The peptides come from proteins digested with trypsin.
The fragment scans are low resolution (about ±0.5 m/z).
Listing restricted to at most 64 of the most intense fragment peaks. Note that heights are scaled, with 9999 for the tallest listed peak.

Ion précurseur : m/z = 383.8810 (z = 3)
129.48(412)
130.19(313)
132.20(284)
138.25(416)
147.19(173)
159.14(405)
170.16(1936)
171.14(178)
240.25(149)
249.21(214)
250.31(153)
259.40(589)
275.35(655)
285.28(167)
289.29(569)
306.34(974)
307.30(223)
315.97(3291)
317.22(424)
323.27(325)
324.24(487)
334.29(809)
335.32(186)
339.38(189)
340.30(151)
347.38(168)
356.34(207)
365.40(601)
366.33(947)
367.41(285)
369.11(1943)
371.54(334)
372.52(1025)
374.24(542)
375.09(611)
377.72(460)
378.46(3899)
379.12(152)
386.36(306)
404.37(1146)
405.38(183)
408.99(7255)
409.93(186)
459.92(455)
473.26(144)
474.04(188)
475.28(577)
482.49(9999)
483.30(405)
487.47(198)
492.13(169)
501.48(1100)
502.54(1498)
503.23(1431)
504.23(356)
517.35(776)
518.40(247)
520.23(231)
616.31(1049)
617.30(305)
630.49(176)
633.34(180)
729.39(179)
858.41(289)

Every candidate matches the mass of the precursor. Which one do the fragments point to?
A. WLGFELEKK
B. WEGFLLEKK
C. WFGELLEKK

Pick C, WFGELLEKK.

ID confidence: very high
Peak annotations:
275.35,y2
138.25,y2²⁺
404.37,y3
517.35,y4
259.40,y4²⁺
315.97,y5²⁺
408.99,y7²⁺
482.49,y8²⁺
334.29,b2
520.23,b4
502.54,b8²⁺
130.19,y1-NH3
386.36,y3-H2O
306.34,a2
405.38,y3 isotope
518.40,y4 isotope